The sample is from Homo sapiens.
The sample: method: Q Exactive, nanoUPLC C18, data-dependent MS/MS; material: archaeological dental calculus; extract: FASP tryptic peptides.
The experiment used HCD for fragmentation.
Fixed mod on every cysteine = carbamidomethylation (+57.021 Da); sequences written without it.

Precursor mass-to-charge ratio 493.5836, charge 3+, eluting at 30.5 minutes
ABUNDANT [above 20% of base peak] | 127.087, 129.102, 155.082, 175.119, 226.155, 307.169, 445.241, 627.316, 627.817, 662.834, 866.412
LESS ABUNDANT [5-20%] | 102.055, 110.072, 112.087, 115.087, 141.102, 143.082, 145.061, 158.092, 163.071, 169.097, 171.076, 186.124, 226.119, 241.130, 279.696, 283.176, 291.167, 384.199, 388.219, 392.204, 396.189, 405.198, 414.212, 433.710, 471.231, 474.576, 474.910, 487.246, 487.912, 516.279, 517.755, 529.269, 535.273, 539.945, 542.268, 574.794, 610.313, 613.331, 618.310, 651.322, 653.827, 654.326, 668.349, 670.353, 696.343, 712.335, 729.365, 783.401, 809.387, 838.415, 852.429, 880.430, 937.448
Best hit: GPAGERGSPGPAGPKGS (confidence 99%)
Formula: C61H99N21O22
Precursor error: +1.1 ppm
Share of listed intensity explained: 63%
Bonds covered: 11 of 16
Protein match: Collagen alpha-1(I) chain (COL1A1, P02452)
Protein positions: 506-522
Species: Homo sapiens
Measured neutral mass: 1477.729 Da
Assignments:
- imm E, 102.055
- imm R-NH3, 112.087
- a2, 127.087
- internal PA-CO, 141.102
- y2-H2O, 145.061
- b2, 155.082
- y2, 163.071
- internal PA, 169.097
- internal KG, 186.124
- b3, 226.119
- internal PK, 226.155
- internal GPK, 283.176
- y3, 291.167
- y7++, 307.169
- y4, 388.219
- b9++, 405.198
- internal AGER, 414.212
- b10++, 433.710
- y5, 445.241
- y16+++, 474.576
- y16+++ isotope, 474.910
- precursor-NH3+++, 487.912
- y6, 516.279
- b12++, 517.755
- y7, 613.331
- y14-H2O++, 618.310
- y14++, 627.316
- y14++ isotope, 627.817
- y15-H2O++, 653.827
- y15-NH3++, 654.326
- y15++, 662.834
- y8, 670.353
- b8, 712.335
- b9, 809.387
- a10, 838.415
- b10, 866.412